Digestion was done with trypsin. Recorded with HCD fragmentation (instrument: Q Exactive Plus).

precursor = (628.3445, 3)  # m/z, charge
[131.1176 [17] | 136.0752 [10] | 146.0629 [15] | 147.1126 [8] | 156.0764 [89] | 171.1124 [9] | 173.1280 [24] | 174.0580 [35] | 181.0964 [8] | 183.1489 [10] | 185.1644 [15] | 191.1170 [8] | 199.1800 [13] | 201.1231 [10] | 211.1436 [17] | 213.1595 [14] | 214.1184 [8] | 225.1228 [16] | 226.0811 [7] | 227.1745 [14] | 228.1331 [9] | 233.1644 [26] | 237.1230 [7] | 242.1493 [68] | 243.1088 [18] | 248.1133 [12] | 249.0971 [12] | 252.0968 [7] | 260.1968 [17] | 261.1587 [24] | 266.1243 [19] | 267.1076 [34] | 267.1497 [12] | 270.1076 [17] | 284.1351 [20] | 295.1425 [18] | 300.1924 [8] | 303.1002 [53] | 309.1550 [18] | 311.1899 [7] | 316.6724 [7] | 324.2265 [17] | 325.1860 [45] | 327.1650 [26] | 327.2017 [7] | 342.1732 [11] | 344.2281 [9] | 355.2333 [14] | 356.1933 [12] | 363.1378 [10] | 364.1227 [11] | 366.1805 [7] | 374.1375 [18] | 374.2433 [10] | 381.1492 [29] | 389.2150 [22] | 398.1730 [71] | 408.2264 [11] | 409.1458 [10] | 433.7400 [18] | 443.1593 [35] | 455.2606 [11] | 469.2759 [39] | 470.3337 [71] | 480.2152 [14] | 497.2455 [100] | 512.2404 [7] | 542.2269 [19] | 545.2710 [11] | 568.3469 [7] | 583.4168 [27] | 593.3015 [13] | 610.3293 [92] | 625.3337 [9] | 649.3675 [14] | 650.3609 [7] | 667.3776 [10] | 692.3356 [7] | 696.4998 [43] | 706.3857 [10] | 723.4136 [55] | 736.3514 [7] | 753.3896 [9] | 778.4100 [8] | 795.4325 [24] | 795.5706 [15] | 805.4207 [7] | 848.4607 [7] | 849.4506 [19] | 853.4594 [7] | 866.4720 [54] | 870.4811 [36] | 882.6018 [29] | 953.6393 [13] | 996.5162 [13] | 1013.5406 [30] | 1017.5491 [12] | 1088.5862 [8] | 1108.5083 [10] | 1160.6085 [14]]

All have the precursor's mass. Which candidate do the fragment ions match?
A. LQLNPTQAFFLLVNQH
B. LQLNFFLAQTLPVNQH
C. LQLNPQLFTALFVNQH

Best fit: A
Matched b and y ion counts: 17 for A, 7 for B and 7 for C.

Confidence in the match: 99%
Assignments:
y1 156.0764
y2 284.1351
y3 398.1730
y4 497.2455
y5 610.3293
y6 723.4136
y7 870.4811
y8 1017.5491
y9 1088.5862
b2 242.1493
b3 355.2333
b4 469.2759
b6 667.3776
b7 795.4325
b8 866.4720
b9 1013.5406
b10 1160.6085
y2-H2O 266.1243
y2-NH3 267.1076
y3-NH3 381.1492
y4-NH3 480.2152
y5-NH3 593.3015
y6-NH3 706.3857
y7-NH3 853.4594
b2-NH3 225.1228
b6-H2O 649.3675
b7-NH3 778.4100
b8-H2O 848.4607
b8-NH3 849.4506
b9-NH3 996.5162
int(LV-CO) 185.1644
int(LL-CO) 199.1800
int(LV) 213.1595
int(VN) 214.1184
int(LL) 227.1745
int(LN) 228.1331
int(FL-CO) 233.1644
int(NQ) 243.1088
int(FL) 261.1587
int(FF-CO) 267.1497
int(FF) 295.1425
int(PTQ-H2O) 309.1550
int(LNP) 325.1860
int(PTQ) 327.1650
int(LVN) 327.2017
int(QLN) 356.1933
int(AFF) 366.1805
int(FLL) 374.2433
int(FFL) 408.2264
int(LVNQ) 455.2606
int(PTQAF) 545.2710
int(PTQAFF) 692.3356